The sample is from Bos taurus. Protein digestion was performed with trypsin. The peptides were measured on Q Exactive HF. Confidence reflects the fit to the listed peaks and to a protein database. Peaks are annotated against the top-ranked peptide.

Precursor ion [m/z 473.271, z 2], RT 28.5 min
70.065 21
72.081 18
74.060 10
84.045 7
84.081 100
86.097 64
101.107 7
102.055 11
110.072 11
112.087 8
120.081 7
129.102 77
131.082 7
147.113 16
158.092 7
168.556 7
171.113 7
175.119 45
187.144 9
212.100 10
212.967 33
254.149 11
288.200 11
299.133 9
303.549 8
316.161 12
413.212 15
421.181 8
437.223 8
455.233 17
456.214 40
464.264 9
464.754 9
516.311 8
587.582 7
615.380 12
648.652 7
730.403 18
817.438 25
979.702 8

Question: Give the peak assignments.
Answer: y1 175.12; y4 516.31; y5 615.38; y6 730.40; y7 817.44; y1-NH3 158.09; a1 101.11; precursor-H2O(2+) 464.26; precursor-NH3(2+) 464.75; imm V 72.08; imm K-NH3 84.08; imm L/I 86.10; imm R-NH3 112.09

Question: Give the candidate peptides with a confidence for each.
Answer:
1. KSDVILDR: 99%

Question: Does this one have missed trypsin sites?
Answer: The peptide has 1, after K1.